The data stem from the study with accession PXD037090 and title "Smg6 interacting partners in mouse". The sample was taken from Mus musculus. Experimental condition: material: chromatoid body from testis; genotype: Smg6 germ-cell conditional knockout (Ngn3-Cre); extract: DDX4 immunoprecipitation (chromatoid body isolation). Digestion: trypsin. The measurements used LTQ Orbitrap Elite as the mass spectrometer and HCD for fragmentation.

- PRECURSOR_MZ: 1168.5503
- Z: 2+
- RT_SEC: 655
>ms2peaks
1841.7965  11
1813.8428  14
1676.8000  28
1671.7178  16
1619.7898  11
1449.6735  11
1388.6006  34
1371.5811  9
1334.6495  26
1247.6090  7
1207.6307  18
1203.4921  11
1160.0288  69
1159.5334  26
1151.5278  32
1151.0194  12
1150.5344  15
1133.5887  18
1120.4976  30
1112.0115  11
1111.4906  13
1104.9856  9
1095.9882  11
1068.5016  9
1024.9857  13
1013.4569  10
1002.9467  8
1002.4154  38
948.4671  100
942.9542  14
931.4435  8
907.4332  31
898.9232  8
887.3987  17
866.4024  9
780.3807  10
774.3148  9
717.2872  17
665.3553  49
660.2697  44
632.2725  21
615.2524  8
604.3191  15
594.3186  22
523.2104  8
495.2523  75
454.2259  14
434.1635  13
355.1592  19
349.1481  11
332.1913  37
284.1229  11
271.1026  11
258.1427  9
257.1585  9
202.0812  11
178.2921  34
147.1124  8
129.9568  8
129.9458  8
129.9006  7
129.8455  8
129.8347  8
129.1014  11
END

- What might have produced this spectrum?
  NSSYAHGGLDSNGKPADAVYGQK
How sure: 99%

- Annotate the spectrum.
  y1 147.1124; y3 332.1913; y4 495.2523; y5 594.3186; y6 665.3553; y7 780.3807; y9 948.4671; y11 1133.5887; y12 1247.6090; y13 1334.6495; y14 1449.6735; y16 1619.7898; y17 1676.8000; y18 1813.8428; y18++ 907.4332; y19++ 942.9542; b2 202.0812; b5 523.2104; b6 660.2697; b7 717.2872; b8 774.3148; b9 887.3987; b10 1002.4154; b12 1203.4921; b14 1388.6006; b17 1671.7178; b19 1841.7965; b20++ 1002.9467; y1-H2O 129.1014; y2-H2O 257.1585; y2-NH3 258.1427; y9-NH3 931.4435; y18-NH3++ 898.9232; b3-H2O 271.1026; b4-H2O 434.1635; b14-NH3 1371.5811; a6 632.2725; prec-H2O++ 1159.5334; prec-NH3++ 1160.0288; int. PAD 284.1229; int. YGQ 349.1481; int. PADA 355.1592; int. PADAV 454.2259

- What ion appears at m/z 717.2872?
  m/z 717.2872: b7, the first 7 residues (NSSYAHG), charge 1+.

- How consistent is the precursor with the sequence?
  Theoretical m/z = 1168.5487, thus error = +1.3 ppm.

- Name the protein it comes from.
  Ras GTPase-activating protein-binding protein 1 (G3bp1, P97855), residues 37 to 59.

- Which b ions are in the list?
  b2, b5, b6, b7, b8, b9, b10, b12, b14, b17, b19 and b20.